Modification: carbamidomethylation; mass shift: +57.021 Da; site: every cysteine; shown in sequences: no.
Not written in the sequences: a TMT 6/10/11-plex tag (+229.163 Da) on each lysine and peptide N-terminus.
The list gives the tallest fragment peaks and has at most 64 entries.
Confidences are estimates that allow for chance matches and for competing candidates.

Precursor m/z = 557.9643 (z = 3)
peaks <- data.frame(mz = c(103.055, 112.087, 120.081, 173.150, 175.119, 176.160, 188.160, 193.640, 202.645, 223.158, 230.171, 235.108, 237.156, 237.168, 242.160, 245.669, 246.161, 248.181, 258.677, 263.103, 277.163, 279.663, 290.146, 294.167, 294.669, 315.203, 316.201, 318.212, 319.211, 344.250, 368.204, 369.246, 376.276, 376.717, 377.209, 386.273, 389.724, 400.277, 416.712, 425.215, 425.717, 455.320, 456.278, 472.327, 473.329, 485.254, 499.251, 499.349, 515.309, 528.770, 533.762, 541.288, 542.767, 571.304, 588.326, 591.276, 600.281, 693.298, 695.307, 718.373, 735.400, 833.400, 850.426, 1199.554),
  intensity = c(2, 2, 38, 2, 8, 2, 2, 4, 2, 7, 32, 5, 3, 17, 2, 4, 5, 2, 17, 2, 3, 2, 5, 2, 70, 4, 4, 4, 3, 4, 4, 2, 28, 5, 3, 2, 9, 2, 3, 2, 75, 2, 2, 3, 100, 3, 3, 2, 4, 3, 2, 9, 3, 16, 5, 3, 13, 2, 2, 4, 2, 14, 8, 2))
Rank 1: RSDFDFSDPK (confidence 0.99)
PTMs: only the fixed ones; Formula: C69[13C]8H116N16[15N]2O23; Organism: Mus musculus; Precursor neutral mass: 1670.871 Da; Order not fixed by the main ion series: none
Labelled peaks:
Imm-R-NH3 112.09
Imm-F 120.08
b1^2 193.64
tag ion 230.17
internal FS 235.11
b2^2 237.16
y2^2 237.17
internal DF 263.10
b3^2 294.67
b4^2 368.20
y1 376.28
b1 386.27
b5-H2O^2 416.71
b5^2 425.72
y2-H2O 455.32
b2-NH3 456.28
y2 473.33
b6^2 499.25
b7-H2O^2 533.76
b7^2 542.77
b3-NH3 571.30
b3 588.33
b8-H2O^2 591.28
b8^2 600.28
b4-NH3 718.37
b4 735.40
b5-NH3 833.40
b5 850.43
b8 1199.55

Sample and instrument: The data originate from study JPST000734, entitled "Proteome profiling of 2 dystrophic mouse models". Source organism: Mus musculus. Recorded for this sample: strain: C57BL/6 background; material: tibialis anterior muscle; health: mixed: healthy and Duchenne muscular dystrophy models; time: 16 weeks of age; multiplexed genotypes: wild type, mdx, mdx52 (3 mice each); fraction: IEF fraction 41. The protein sample was treated with trypsin for digestion. For these measurements the instrument was Q Exactive and fragmentation was done by HCD.